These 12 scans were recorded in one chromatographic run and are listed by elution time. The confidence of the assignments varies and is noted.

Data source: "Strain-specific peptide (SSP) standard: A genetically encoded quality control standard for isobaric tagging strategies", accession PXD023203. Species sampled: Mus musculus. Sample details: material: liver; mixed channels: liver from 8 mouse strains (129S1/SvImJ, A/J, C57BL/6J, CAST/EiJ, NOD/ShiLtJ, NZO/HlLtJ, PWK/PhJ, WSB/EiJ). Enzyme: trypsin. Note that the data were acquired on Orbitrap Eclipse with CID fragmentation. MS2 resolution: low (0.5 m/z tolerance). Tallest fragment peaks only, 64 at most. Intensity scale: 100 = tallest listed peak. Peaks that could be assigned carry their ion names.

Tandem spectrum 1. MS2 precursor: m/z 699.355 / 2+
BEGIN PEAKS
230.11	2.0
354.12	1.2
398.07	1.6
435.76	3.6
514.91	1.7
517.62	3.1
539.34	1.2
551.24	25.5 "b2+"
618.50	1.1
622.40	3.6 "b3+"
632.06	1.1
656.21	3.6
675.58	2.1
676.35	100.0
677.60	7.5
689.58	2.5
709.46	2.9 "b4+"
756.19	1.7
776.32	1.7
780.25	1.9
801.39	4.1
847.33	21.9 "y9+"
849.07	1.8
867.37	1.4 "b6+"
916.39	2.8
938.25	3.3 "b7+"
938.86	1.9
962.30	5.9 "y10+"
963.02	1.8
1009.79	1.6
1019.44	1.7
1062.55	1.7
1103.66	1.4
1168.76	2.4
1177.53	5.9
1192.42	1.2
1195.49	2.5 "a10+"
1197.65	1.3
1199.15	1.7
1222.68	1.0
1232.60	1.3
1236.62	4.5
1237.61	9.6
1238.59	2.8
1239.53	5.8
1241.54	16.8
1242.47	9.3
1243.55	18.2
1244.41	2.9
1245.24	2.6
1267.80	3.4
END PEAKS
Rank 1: [TMTpro]-MDASASAAS[Formyl]VR 0.55
Observed mass: 1396.695 Da

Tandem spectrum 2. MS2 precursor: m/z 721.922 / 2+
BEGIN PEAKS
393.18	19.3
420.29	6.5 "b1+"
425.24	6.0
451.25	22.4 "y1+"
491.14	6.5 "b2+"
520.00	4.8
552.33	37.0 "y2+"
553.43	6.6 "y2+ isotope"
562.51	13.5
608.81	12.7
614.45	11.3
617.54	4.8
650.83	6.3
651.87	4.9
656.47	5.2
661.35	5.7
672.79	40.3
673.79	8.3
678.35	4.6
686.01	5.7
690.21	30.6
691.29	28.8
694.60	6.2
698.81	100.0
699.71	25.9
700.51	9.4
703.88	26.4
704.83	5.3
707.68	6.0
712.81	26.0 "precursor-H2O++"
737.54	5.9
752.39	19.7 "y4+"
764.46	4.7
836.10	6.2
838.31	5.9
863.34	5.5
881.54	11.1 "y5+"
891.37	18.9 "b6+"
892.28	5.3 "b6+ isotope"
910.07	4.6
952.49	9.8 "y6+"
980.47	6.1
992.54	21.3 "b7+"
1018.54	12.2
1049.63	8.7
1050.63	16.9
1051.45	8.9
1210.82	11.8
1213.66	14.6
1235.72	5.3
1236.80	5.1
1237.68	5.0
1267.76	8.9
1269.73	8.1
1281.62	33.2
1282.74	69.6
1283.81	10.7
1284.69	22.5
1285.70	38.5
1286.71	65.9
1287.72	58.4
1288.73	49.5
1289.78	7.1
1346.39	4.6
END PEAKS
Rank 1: [TMTpro]-S[Formyl]AAETVTK[TMTpro] 0.90
Chemical formula: C50[13C]14H109N11[15N]4O21; Observed mass: 1441.829 Da

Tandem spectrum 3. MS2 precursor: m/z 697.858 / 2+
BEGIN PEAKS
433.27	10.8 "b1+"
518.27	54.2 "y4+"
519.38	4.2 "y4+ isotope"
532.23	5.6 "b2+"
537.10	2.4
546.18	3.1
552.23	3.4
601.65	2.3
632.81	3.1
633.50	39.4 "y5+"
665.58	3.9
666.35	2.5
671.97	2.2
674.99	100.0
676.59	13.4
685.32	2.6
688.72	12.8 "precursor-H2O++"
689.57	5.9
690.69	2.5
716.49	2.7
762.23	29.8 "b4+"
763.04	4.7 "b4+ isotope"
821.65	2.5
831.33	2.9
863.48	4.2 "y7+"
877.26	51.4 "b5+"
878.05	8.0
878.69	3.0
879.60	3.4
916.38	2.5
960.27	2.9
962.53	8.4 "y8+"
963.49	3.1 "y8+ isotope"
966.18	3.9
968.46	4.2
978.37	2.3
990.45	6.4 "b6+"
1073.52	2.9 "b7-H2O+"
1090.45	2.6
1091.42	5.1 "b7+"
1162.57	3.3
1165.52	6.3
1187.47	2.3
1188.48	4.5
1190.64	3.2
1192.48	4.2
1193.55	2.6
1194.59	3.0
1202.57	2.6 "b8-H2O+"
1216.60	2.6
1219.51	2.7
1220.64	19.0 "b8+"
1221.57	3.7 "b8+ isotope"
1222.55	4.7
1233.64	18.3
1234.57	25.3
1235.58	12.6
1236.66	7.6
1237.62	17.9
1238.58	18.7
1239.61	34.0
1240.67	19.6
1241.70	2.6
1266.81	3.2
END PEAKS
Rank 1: [TMTpro]-QVS[Formyl]DDLTER 0.85
Chemical formula: C51[13C]7H96N14[15N]2O23; Observed mass: 1393.701 Da

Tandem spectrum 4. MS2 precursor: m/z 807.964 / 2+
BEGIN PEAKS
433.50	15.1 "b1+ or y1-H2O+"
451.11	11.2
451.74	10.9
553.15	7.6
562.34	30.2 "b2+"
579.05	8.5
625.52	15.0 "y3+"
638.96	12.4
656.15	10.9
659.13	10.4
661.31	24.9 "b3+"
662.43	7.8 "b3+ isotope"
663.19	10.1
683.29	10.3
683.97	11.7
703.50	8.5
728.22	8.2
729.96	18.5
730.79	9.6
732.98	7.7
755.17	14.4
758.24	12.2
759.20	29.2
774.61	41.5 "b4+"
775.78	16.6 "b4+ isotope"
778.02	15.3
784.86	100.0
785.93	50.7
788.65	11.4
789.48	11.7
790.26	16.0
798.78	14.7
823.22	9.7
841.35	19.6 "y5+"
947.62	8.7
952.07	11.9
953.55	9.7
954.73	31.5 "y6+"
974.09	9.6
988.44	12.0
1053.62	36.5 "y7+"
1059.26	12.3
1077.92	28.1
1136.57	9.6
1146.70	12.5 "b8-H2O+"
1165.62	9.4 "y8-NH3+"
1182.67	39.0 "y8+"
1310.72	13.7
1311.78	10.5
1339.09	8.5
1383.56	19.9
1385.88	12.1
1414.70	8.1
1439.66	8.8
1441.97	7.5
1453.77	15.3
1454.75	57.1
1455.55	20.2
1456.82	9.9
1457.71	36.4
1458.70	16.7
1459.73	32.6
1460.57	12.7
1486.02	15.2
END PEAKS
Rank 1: [TMTpro]-QEVIS[Formyl]TSSK[TMTpro] 0.45 or [TMTpro]-QEVIST[Formyl]SSK[TMTpro] 0.35
Same sequence; the site is what is uncertain.
Source protein: Small ribosomal subunit protein RACK1 (Rack1, P68040); Protein's organism: Mus musculus; Observed mass: 1613.913 Da

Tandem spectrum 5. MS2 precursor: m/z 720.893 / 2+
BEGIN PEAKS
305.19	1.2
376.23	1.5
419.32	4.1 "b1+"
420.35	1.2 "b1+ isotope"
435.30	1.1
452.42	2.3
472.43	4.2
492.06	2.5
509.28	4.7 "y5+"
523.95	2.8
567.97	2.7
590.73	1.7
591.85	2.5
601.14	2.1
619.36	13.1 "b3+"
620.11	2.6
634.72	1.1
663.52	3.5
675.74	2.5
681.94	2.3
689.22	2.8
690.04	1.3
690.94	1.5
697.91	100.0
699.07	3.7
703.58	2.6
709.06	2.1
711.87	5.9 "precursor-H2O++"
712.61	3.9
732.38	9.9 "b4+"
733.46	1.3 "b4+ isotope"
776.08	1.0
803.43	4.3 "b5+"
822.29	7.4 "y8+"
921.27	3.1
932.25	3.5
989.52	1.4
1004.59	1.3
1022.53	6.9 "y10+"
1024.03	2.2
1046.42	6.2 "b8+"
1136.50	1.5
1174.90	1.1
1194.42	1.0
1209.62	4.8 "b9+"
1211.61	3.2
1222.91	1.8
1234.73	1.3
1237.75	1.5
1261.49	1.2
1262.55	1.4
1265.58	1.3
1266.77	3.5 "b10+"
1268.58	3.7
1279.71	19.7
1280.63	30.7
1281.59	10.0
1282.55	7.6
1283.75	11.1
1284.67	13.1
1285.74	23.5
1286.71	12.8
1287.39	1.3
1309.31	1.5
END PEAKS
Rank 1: [TMTpro]-NTVIAT[Formyl]GGYGR 0.90
Chemical formula: C56[13C]7H102N16[15N]2O20; Source protein: Succinate dehydrogenase [ubiquinone] flavoprotein subunit, mitochondrial (Sdha, Q8K2B3); Protein's organism: Mus musculus; Observed mass: 1439.771 Da

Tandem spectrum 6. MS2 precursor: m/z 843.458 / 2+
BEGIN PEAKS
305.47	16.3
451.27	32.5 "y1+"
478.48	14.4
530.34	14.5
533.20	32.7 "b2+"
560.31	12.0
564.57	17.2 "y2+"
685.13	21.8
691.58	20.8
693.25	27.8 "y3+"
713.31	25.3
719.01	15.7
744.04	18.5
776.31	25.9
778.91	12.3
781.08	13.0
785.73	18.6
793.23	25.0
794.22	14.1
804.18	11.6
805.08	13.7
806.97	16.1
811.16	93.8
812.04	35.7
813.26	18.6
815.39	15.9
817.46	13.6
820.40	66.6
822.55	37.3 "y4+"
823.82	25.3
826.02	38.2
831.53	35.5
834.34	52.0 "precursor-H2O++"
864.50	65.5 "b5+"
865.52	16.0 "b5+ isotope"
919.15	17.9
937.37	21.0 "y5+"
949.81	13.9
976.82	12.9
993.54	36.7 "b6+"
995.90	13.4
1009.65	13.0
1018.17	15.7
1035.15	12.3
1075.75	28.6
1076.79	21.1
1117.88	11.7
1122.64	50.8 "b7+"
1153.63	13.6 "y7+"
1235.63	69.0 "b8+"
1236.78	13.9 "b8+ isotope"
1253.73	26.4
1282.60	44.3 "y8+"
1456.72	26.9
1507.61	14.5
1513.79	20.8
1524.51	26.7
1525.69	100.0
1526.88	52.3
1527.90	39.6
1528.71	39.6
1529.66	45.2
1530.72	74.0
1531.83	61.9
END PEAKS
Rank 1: [TMTpro]-VETS[Formyl]DEEIK[TMTpro] 0.50 or [TMTpro]-VET[Formyl]SDEEIK[TMTpro] 0.40
Same sequence; the site is what is uncertain.
Source protein: Epoxide hydrolase 1 (Ephx1, Q9D379); Protein's organism: Mus musculus; Observed mass: 1684.901 Da

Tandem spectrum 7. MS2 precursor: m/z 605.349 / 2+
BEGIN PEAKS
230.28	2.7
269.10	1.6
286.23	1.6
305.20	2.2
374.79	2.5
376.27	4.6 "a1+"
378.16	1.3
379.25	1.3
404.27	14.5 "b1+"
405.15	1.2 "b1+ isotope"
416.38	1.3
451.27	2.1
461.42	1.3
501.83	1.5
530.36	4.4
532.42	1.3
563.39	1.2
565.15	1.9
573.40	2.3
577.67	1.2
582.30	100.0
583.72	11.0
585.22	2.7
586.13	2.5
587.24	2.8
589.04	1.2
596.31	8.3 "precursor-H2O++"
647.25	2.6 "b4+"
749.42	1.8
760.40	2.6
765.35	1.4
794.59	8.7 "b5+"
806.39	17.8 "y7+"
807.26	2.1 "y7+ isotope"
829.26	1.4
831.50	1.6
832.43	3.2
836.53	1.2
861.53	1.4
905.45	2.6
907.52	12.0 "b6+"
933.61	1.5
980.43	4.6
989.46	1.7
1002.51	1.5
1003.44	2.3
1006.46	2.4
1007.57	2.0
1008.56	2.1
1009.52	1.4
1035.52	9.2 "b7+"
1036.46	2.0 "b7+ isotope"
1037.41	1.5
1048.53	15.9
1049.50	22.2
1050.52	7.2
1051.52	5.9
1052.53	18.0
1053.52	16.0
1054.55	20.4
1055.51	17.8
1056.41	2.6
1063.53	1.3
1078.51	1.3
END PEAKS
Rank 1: [TMTpro]-VGAS[Formyl]FLQR 0.90
Chemical formula: C48[13C]7H89N13[15N]2O15; Source protein: Aspartate aminotransferase, mitochondrial (Got2, P05202); Protein's organism: Mus musculus; Observed mass: 1208.683 Da

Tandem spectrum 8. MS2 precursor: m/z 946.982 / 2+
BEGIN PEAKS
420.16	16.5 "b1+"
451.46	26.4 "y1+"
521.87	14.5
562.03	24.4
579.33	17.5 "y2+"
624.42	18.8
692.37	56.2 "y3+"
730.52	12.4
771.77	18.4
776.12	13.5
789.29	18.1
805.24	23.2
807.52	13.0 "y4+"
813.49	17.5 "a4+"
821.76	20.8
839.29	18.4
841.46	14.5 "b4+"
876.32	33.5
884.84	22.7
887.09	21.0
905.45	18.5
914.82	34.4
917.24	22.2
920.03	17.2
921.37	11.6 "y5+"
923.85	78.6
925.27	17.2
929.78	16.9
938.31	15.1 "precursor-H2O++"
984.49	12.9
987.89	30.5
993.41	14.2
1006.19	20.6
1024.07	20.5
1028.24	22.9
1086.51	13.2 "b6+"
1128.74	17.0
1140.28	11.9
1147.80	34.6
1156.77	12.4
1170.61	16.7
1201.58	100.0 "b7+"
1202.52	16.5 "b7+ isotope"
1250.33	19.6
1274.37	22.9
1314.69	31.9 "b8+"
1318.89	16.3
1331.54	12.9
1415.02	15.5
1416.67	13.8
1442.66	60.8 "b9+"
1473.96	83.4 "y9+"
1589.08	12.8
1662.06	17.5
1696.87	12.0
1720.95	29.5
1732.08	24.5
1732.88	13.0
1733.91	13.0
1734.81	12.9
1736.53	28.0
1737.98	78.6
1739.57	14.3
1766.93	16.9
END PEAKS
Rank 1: [TMTpro]-DYT[Formyl]EMNDLQK[TMTpro] 0.80
Observed mass: 1891.949 Da

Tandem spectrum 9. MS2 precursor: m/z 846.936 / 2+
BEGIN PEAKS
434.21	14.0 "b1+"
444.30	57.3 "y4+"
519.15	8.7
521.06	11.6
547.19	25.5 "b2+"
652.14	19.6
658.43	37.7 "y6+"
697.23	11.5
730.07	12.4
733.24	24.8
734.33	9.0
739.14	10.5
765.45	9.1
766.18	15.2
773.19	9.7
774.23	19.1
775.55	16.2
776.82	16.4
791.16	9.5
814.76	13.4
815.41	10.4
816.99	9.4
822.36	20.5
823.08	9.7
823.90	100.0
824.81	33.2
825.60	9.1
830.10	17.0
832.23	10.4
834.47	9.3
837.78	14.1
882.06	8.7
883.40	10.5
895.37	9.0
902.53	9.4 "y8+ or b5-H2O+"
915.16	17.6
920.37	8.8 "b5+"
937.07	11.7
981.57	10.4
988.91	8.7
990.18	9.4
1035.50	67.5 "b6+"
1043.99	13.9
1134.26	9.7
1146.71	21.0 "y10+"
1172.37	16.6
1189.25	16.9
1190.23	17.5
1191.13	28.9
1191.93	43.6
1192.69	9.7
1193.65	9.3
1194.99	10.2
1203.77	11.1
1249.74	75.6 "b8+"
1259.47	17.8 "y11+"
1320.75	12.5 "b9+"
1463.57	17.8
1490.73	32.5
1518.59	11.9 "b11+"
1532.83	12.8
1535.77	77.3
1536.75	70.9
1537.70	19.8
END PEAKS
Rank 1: [TMTpro]-ELS[Formyl]EEDVDAVVR 0.90
Chemical formula: C65[13C]7H118N16[15N]2O28; Source protein: Amine sulfotransferase (Sult3a1, O35403); Protein's organism: Mus musculus; Observed mass: 1691.857 Da

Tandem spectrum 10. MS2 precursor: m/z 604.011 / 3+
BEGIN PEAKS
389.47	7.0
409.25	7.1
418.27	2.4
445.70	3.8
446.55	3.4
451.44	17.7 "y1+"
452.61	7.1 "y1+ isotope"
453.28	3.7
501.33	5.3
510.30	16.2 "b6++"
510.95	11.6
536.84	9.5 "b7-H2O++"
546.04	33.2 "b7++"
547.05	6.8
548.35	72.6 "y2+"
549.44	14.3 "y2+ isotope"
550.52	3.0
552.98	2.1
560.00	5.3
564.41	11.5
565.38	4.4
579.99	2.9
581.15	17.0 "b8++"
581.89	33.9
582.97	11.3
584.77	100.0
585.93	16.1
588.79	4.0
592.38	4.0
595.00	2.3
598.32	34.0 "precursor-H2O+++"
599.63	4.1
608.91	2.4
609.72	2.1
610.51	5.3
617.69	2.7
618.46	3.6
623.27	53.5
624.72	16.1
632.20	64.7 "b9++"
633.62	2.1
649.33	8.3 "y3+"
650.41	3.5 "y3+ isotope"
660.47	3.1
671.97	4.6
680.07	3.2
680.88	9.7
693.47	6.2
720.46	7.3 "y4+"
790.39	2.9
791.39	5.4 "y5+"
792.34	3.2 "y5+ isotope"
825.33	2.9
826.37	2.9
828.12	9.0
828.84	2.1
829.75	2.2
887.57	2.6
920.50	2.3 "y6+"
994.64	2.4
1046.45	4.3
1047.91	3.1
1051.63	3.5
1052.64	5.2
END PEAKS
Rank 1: [TMTpro]-FGMHLQ[Deamidated]AATPK[TMTpro] 0.98
Chemical formula: C70[13C]14H134N16[15N]4O21S; Source protein: Ornithine transcarbamylase, mitochondrial (Otc, P11725); Protein's organism: Mus musculus; Observed mass: 1809.011 Da

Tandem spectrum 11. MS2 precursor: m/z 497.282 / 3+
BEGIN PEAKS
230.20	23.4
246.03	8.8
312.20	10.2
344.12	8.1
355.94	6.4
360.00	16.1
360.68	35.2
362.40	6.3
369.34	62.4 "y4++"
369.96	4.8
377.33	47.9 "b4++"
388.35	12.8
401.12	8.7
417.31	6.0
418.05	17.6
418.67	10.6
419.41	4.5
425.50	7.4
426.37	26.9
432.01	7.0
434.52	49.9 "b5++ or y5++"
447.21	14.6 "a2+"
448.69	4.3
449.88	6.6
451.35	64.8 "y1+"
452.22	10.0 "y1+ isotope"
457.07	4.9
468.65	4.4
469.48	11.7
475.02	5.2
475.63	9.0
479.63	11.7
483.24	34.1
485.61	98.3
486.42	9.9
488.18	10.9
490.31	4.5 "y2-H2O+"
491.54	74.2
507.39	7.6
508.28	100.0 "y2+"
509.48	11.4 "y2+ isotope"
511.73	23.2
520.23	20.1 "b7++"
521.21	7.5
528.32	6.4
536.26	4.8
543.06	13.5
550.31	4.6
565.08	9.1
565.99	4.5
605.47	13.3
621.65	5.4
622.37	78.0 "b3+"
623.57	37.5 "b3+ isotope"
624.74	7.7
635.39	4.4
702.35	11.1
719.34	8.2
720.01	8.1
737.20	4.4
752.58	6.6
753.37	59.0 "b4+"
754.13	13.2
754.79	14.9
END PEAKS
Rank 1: [TMTpro]-IGFMNN[Deamidated]GK[TMTpro] 0.98
Chemical formula: C54[13C]14H110N12[15N]4O18S; Source protein: Aldehyde oxidase 3 (Aox3, G3X982); Protein's organism: Mus musculus; Observed mass: 1488.824 Da

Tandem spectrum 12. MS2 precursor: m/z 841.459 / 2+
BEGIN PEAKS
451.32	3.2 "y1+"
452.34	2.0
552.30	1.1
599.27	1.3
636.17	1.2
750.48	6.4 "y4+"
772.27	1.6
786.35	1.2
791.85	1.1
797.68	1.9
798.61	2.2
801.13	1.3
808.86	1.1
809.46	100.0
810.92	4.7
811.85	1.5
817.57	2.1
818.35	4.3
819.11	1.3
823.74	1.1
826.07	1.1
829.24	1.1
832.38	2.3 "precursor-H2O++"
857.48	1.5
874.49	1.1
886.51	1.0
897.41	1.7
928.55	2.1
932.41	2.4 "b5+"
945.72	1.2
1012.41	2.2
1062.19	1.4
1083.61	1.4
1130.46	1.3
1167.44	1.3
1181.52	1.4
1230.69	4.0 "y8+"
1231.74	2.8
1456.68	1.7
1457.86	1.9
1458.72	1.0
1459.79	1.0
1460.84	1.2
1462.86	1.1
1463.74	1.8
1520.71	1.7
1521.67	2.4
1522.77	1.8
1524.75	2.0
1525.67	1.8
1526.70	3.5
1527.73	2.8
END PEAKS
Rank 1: [TMTpro]-M[Oxidation]FAS[Formyl]FPTTK[TMTpro] 0.40
Observed mass: 1680.903 Da